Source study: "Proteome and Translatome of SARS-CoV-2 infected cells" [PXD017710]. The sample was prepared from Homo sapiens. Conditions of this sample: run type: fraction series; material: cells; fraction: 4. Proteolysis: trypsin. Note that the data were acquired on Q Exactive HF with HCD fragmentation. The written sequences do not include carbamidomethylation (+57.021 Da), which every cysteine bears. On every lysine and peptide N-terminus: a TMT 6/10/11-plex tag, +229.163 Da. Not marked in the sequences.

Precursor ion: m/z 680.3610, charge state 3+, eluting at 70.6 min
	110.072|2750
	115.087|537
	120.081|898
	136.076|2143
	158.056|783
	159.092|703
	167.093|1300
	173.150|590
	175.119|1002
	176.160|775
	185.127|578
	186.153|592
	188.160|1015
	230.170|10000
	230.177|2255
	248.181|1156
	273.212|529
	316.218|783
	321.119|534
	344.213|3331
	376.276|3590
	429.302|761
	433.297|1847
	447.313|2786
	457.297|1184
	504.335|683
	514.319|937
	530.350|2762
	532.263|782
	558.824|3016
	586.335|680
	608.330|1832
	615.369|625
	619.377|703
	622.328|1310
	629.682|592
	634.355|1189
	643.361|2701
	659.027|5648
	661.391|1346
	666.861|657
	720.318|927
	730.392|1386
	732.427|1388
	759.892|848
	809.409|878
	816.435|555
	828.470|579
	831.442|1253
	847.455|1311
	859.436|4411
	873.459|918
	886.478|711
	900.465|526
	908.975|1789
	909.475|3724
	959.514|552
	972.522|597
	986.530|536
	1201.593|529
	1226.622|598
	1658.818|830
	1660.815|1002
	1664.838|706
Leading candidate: NLGESEIRDAMM(ox)AK - 50% or NLGESEIRDAM(ox)MAK - 45%
Localization is not certain.
Species: Homo sapiens
Explained peaks for the leading candidate:
376.276	y1+
447.313	y2+
344.213	b1+
457.297	b2+
514.319	b3+
643.361	b4+
730.392	b5+
859.436	b6+
972.522	b7+
622.328	b9++
530.350	y3-CH4SO+
661.391	y4-CH4SO+
732.427	y5-CH4SO+
847.455	y6-CH4SO+
1226.622	b9-NH3+
316.218	a1+
429.302	a2+
615.369	a4+
831.442	a6+
659.027	prec-CH4SO+++
230.170	cleaved tag